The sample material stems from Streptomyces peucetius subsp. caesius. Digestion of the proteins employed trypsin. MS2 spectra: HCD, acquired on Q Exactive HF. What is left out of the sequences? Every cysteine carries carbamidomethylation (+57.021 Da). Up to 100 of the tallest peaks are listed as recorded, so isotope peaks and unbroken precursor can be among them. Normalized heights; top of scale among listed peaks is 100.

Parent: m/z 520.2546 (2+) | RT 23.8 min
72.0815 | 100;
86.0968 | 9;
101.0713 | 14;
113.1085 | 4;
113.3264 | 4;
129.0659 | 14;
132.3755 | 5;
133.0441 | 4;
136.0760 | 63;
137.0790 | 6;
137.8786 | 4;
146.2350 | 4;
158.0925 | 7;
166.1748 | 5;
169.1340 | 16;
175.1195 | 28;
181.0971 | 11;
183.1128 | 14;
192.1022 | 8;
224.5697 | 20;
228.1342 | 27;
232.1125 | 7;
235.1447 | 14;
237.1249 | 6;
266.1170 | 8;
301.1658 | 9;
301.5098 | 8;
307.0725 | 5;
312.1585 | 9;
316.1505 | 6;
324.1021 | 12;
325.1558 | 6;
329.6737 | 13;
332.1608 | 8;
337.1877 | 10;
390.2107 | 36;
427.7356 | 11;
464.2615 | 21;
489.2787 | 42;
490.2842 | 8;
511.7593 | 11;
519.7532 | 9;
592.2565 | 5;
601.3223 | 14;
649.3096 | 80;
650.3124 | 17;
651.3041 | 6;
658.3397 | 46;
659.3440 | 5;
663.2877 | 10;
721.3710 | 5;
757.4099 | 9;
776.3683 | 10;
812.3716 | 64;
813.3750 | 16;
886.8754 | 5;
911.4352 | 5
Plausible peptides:
  GAVYCVSQR, 0.99
Modifications: only the fixed ones
Elemental formula: C43H70N14O14S
Intensity explained: 60%
Backbone bonds with an ion: 6 of 8
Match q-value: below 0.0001
Neutral mass: 1038.495 Da
Residues whose order the peaks leave open: G1-A2, S7-Q8
Assigned peaks:
* 72.0815 = imm. V
* 101.0713 = a2
* 129.0659 = b2
* 133.0441 = imm. C(cam)
* 136.0760 = imm. Y
* 137.0790 = imm. Y M+1
* 158.0925 = y1-17
* 175.1195 = y1
* 228.1342 = b3
* 316.1505 = y5-18^2
* 324.1021 = internal YC
* 325.1558 = y5^2
* 390.2107 = y3
* 489.2787 = y4
* 490.2842 = y4 M+1
* 649.3096 = y5
* 650.3124 = y5 M+1
* 812.3716 = y6
* 813.3750 = y6 M+1
* 911.4352 = y7